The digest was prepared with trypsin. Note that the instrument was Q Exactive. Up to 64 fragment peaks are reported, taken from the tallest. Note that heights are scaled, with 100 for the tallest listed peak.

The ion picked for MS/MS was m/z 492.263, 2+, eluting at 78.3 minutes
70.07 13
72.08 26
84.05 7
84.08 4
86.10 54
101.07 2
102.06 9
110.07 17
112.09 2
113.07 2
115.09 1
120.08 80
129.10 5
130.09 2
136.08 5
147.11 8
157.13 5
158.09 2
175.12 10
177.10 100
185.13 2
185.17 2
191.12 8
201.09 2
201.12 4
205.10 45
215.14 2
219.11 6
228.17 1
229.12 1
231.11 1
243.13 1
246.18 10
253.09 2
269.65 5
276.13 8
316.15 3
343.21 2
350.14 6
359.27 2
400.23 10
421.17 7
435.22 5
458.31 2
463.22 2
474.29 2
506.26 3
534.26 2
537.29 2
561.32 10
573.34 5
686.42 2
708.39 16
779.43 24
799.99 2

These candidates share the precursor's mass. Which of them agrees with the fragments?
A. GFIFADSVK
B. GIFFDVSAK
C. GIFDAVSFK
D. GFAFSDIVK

D, sequence GFAFSDIVK.

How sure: 0.99
Peaks accounted for: {"y1": 147.11, "y2": 246.18, "y3": 359.27, "y4": 474.29, "y5": 561.32, "y6": 708.39, "y7": 779.43, "b2": 205.10, "b3": 276.13, "y1-H2O": 129.10, "y1-NH3": 130.09, "y2-H2O": 228.17, "a2": 177.10, "internal FA-CO": 191.12, "internal DI-CO": 201.12, "internal FA": 219.11, "internal DI": 229.12, "internal SDI": 316.15, "internal FSD": 350.14, "internal AFSD": 421.17, "internal FSDI": 463.22, "imm. V": 72.08, "imm. K-NH3": 84.08, "imm. L/I": 86.10, "imm. F": 120.08}